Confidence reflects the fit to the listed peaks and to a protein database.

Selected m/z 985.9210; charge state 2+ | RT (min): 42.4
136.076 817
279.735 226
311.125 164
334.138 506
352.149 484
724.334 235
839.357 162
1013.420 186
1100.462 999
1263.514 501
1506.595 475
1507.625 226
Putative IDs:
#1 TSYIDQYSSSDSNFNSR: 0.90
Chemical formula: C82H119N23O34 | Matched intensity: 88% | Bond coverage: 7 of 16 | Measured neutral mass: 1969.827 Da | Order taken from the database: T1-Y3, D5-Q6, S12-R17
Explained peaks:
136.076 817 Y immonium
279.735 226 unassigned
311.125 164 unassigned
334.138 506 b3-H2O
352.149 484 b3
724.334 235 y6
839.357 162 y7
1013.420 186 y9
1100.462 999 y10
1263.514 501 y11
1506.595 475 y13
1507.625 226 unassigned

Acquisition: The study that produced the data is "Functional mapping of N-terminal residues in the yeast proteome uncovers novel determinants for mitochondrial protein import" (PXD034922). The sample was sourced from Saccharomyces cerevisiae. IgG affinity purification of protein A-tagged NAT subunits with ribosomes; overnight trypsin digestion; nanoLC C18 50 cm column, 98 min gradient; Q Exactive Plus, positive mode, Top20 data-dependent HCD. Recorded for this sample: strain: BY4741; material: cells; genotype: NAT3-protein A tagged; treatment: bait Nat3p (NatB); extract: IgG affinity purification of translating ribosomes (sel-TRAP). Proteins were proteolysed with trypsin. Frag. method: HCD.